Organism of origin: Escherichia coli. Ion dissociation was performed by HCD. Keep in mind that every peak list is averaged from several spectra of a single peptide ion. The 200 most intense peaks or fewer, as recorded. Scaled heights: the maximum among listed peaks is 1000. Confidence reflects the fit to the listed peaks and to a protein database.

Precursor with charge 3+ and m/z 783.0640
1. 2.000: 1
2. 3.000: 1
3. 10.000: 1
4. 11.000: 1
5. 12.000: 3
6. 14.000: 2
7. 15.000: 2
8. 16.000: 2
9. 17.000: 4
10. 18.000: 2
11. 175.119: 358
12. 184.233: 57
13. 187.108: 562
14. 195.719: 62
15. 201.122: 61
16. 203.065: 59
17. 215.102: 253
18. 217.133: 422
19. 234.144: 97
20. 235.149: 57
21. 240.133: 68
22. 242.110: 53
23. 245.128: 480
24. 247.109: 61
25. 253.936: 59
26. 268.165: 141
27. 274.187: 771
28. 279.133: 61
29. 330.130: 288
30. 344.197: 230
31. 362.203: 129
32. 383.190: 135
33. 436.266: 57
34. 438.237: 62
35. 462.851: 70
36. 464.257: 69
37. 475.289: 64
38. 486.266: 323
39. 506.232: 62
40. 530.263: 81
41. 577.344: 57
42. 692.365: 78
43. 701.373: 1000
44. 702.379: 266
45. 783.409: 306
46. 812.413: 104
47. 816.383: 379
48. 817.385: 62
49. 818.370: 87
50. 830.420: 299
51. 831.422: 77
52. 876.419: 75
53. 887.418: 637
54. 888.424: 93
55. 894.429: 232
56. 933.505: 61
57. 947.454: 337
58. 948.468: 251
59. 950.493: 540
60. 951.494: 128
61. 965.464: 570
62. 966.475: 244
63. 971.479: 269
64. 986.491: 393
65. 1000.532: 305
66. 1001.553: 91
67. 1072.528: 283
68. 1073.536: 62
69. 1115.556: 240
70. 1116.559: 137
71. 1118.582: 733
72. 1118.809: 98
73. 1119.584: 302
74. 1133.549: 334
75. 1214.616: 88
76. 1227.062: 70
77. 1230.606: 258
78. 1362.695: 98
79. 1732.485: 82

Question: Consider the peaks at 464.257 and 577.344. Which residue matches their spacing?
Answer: The two peaks differ by 113.087; this matches leucine or isoleucine (L/I), residue mass 113.084.

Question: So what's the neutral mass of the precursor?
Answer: The expression (m/z − 1.00728) × 3 evaluates to 2346.170 Da.

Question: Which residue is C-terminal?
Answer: Lysine, symbol K.

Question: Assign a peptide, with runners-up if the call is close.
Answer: AIAHALDN[Deamidated]SAPAVDGIEPELQSK
Reliability: 99%
Other candidates: none in contention

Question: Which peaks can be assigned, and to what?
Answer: 234.144: y2 | 240.133: internal APA | 268.165: internal PAV | 344.197: y3-H2O | 362.203: y3 | 383.190: internal PAVD | 436.266: a5 | 464.257: b5 | 475.289: y4 | 577.344: b6 | 692.365: b7 | 701.373: y6 | 702.379: y6+i | 812.413: y7-H2O | 830.420: y7 | 831.422: y7+i | 876.419: b9-H2O | 894.429: b9 | 947.454: b10-H2O | 948.468: b10-H2O+i | 965.464: b10 | 966.475: b10+i | 1000.532: y9 | 1115.556: y10 | 1116.559: y10+i | 1133.549: b12 | 1214.616: y11

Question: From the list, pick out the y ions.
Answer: y2, y3, y4, y6, y7, y9, y10 and y11.

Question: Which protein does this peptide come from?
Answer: NADH-quinone oxidoreductase subunit G (nuoG, P33602), residues 460 to 482.